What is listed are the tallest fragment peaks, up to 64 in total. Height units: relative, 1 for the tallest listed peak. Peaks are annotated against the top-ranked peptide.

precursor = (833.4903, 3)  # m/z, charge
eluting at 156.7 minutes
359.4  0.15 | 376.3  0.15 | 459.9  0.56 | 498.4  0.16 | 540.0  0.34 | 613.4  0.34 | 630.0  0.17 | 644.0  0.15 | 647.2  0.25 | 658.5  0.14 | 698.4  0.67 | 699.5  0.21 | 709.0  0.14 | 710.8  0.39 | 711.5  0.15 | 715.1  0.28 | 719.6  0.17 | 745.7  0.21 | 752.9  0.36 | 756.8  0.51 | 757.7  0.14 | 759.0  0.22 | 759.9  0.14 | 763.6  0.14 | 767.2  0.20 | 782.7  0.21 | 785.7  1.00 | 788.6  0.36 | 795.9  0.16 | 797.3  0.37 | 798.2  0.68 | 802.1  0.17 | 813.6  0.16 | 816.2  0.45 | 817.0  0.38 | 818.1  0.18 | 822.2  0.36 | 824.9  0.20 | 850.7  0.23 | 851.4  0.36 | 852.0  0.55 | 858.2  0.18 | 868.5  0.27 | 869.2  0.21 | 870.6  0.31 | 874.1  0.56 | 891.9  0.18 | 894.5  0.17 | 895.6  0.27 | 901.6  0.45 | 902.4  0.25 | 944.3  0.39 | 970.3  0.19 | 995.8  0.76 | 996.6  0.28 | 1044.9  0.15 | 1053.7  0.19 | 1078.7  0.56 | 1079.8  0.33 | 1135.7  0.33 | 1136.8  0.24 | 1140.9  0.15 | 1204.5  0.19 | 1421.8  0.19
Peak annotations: y3 +LAR at 359.4 | y6 +PLE at 698.4 | y7 +V at 797.3 | y8 +A at 868.5 | y10 +PL at 1078.7 | y10++ at 540.0 | y11 +G at 1135.7 | y15++ at 752.9 | b5 at 613.4 | b8 +PLA at 894.5 | b9 +T at 995.8 | b12++ +PAE at 647.2 | b14++ +AG at 710.8 | b16++ +PL at 816.2 | b17++ +A at 852.0 | y20-H2O++ at 970.3 | y6 isotope at 699.5 | b9 isotope at 996.6 | y10 isotope at 1079.8 | y11 isotope at 1136.8
Leading candidate: [+229.1629]-GAALAPLATPAEAGPLAVPLELAR (highly likely)
Modifications: a TMT 6/10/11-plex tag on the N-terminus
Elemental formula: C111[13C]4H193N28[15N]O32
Theoretical neutral mass: 2497.4471 Da
Share of listed intensity explained: 38%
Bonds covered: 10 of 23
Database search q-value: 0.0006
Neutral mass: 2497.449 Da
Order taken from the database: G1-A5, P6-A8, P10-E12, P15-L16, P19-E21, L22-R24

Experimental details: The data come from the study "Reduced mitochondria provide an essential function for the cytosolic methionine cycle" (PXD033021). The origin of the sample is Paratrimastix pyriformis. Protease used: trypsin. The instrument was Orbitrap Fusion, and the fragmentation method was CID. Low-resolution MS/MS; allow 0.5 m/z on fragment masses.